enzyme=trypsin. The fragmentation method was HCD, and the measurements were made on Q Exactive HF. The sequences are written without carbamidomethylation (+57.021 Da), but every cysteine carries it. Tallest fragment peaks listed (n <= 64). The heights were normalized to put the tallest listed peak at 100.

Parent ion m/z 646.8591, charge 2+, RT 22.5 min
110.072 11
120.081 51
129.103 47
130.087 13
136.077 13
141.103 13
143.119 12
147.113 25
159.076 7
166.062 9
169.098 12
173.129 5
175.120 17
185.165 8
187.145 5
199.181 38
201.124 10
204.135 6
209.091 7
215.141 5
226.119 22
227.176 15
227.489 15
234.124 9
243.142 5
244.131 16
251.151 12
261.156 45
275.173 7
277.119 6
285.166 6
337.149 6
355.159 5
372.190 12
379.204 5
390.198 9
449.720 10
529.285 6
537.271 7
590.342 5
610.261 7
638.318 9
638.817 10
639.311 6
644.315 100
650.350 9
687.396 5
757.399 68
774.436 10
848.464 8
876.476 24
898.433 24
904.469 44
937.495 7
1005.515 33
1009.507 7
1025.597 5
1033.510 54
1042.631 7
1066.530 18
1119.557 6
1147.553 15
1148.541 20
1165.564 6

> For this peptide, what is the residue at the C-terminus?
K, that is, lysine.

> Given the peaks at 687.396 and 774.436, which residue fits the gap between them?
That is a gap of 87.040, so it matches serine (S) (residue mass 87.032).

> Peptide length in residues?
The peptide is 12 residues long.

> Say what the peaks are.
147.113	y1+
204.135	y2+
275.173	y3+
687.396	y7+
774.436	y8+
937.495	y9+
1066.530	y10+
227.176	b2+
129.103	y1-H2O+
130.087	y1-NH3+
757.399	y8-NH3+
379.204	y8-NH3++
199.181	a2+
136.077	Imm-Y

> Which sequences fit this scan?
- LLEYSGIEIAGK: high, 99%

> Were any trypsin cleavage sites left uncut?
No.

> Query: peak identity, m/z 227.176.
The peak at m/z 227.176 is assigned to b2+, which represents the first 2 residues (LL), charge 1+.